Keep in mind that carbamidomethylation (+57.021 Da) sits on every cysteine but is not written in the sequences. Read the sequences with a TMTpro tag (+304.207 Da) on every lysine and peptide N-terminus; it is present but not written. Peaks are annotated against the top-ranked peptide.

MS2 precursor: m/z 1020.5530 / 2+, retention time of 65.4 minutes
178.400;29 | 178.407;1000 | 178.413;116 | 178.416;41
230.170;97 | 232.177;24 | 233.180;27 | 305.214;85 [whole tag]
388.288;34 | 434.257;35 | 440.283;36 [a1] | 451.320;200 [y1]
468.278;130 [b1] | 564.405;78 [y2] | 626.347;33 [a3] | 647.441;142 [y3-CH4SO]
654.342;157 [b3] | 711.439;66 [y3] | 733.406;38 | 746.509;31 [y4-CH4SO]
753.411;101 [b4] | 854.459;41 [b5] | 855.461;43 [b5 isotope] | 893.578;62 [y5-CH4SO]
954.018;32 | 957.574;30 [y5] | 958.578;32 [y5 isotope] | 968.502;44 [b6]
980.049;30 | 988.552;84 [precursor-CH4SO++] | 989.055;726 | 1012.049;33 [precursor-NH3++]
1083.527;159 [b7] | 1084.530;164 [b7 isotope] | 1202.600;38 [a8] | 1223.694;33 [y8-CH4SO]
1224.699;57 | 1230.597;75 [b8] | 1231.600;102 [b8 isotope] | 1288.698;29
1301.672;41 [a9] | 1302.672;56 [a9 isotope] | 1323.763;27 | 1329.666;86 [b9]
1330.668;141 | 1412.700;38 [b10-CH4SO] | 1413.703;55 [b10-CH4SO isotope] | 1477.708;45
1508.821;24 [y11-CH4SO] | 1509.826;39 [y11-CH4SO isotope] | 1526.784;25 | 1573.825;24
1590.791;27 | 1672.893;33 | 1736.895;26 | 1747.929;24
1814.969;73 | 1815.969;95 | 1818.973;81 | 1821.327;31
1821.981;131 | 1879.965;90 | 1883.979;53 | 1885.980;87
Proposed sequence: YGEVTNDFVM(ox)LK
Match confidence: secure
Explained intensity: 41% | Protein match: Large ribosomal subunit protein uL3 (RPL3, P39023) | Protein positions: 323-334 | Species: Homo sapiens | Observed mass: 2039.091 Da | Specificity: one end was not made by the enzyme | Residues whose order the peaks leave open: G2-E3

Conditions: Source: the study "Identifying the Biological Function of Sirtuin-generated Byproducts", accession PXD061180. The origin of the sample is Homo sapiens. Conditions of this sample: strain: HCT116; material: cell lysate; extract: soluble fraction after 48-58 °C heat gradient; multiplexed treatments: water control, O-acetyl-ADP-ribose, ADP-ribose, nicotinamide, NAD, AMP (1 mM each). Digestion enzyme: trypsin. Mass spectrometer Orbitrap Fusion Lumos, fragmentation HCD.